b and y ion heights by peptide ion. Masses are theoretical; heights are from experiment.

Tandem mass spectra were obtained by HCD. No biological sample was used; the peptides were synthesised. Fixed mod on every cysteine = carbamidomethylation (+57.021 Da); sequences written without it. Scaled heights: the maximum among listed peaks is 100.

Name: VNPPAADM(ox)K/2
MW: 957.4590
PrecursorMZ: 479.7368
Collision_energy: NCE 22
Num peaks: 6
214.119 23 b2
294.148 2 y2
373.181 100 y7^2+
430.203 4 y8^2+
648.302 6 y6
745.355 35 y7

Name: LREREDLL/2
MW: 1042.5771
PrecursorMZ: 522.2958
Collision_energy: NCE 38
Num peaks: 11
132.102 35 y1
245.186 2 y2
270.192 5 b2
278.172 5 b4^2+
342.693 10 b5^2+
399.235 3 b3
400.206 100 b6^2+
456.749 4 b7^2+
465.754 76 y7^2+
645.357 4 y5
774.399 8 y6

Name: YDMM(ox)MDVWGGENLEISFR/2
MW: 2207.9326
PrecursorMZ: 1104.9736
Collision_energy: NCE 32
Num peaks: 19
175.119 16 y1
279.098 12 b2
322.187 5 y2
409.219 46 y3
410.138 22 b3
522.303 28 y4
557.173 7 b4
651.346 16 y5
688.214 7 b5
764.430 5 y6
803.241 17 b6
878.473 15 y7
902.309 10 b7
1007.516 4 y8
1064.537 48 y9
1121.559 100 y10
1307.638 90 y11
1406.706 12 y12
1521.733 13 y13

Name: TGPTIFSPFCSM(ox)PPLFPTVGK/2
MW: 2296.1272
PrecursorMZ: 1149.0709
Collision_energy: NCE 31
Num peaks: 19
204.134 11 y2
256.129 3 b3
303.203 9 y3
357.177 11 b4
404.250 3 y4
470.261 10 b5
501.303 71 y5
617.329 2 b6
648.372 17 y6
704.361 4 b7
797.394 9 y14^2+
858.508 8 y8
955.561 100 y9
1102.597 4 y10
1189.629 3 y11
1349.659 4 y12
1593.780 29 y14
1680.812 16 y15
1827.881 12 y16

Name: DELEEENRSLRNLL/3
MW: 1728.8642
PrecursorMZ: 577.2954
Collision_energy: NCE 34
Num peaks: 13
132.102 6 y1
245.077 39 b2
245.186 2 y2
358.161 3 b3
493.299 12 y8^2+
515.330 1 y4
557.820 11 y9^2+
622.341 41 y10^2+
628.414 1 y5
686.863 88 y11^2+
715.446 3 y6
743.405 100 y12^2+
807.926 2 y13^2+

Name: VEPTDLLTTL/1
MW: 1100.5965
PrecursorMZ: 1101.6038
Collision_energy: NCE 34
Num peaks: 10
229.118 14 b2
233.150 4 y2
326.171 3 b3
334.197 2 y3
427.219 100 b4
542.246 6 b5
655.330 22 b6
768.414 8 b7
869.461 2 b8
873.493 4 y8

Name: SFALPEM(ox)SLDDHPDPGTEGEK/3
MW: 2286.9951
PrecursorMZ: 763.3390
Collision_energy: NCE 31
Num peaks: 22
147.113 5 y1
235.108 79 b2
306.145 100 b3
333.177 12 y3
419.229 2 b4
465.214 2 y9^2+
563.267 2 y5
591.257 2 y11^2+
717.341 86 y7
748.829 5 y14^2+
822.346 10 y15^2+
832.368 2 y8
886.868 10 y16^2+
929.421 27 y9
935.394 81 y17^2+
991.936 6 y18^2+
1027.455 7 y19^2+
1066.480 8 y10
1181.507 2 y11
1296.534 7 y12
1409.618 1 y13
1496.650 2 y14

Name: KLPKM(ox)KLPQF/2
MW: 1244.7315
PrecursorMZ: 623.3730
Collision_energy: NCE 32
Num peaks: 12
166.086 30 y1
242.186 19 b2
294.145 18 y2
391.198 56 y3
502.784 100 y8^2+
504.282 8 y4
540.834 14 b9^2+
614.369 52 b5
779.412 9 y6
855.548 19 b7
1004.560 40 y8
1117.644 6 y9

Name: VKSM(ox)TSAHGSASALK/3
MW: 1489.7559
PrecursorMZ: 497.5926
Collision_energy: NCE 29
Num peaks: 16
147.113 26 y1
228.171 13 b2
260.197 7 y2
385.711 7 y8^2+
515.270 6 y11^2+
537.256 5 b11^2+
580.772 14 b12^2+
588.788 7 y12^2+
616.290 7 b13^2+
632.304 100 y13^2+
633.357 36 y7
696.351 16 y14^2+
721.355 6 b7
770.416 6 y8
928.485 5 y10
1029.532 6 y11